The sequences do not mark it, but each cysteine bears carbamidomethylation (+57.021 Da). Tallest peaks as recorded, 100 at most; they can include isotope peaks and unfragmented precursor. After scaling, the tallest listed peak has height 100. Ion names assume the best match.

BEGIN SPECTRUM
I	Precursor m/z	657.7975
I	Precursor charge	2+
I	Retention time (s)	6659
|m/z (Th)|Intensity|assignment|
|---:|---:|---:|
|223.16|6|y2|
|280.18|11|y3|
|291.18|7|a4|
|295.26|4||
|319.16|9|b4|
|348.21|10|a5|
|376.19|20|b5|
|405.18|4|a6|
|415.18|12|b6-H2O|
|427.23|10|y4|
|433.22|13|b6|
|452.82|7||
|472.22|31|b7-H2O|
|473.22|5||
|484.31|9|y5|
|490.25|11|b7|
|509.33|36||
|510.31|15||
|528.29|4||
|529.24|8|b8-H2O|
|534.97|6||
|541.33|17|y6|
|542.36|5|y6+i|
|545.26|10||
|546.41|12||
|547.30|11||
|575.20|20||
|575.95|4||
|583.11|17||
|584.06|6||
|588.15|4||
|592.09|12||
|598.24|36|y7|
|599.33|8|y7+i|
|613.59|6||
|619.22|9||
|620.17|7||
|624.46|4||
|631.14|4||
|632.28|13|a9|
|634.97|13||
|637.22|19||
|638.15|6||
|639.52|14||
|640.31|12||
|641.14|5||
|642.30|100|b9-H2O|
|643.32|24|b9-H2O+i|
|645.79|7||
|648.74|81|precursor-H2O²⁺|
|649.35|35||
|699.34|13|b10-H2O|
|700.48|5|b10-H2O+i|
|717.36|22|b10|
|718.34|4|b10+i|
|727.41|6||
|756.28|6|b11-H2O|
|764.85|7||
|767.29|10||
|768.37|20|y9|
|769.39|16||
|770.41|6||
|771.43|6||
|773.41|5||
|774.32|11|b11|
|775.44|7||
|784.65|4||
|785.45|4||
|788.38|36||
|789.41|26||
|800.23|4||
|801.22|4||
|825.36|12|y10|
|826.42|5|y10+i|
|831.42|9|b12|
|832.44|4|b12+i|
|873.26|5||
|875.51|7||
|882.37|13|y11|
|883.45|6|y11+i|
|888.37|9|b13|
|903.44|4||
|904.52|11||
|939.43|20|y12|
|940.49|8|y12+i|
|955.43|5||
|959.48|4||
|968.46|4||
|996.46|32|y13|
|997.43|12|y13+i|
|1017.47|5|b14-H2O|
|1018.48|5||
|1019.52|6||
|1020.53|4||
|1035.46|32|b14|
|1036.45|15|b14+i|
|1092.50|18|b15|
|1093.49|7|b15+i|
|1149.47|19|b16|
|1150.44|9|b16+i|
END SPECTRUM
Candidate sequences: {"GGGFGGGGIGGGGFGGF": "confident"}
Formula: C59H79N17O18 | Theoretical neutral mass: 1313.5789 Da | Mass error: +1.2 ppm | Matched intensity: 60% | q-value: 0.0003 | From protein: Keratin, type II cytoskeletal 1 (KRT1, P04264) | Location: 106-122 | Organism: Homo sapiens | Precursor neutral mass: 1313.580 Da | Specificity: one end was not made by the enzyme

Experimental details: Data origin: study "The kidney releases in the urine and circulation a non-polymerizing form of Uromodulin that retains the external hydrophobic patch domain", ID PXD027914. This one is from Homo sapiens. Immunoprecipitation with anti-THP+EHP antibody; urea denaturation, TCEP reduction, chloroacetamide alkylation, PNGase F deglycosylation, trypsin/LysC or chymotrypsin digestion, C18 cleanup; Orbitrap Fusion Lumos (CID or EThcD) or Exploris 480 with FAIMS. The sample: method: Orbitrap Fusion Lumos, chymotrypsin digest, CID. Proteolytic enzyme: chymotrypsin. Fragmentation | CID. MS2 resolution: low (0.5 m/z tolerance).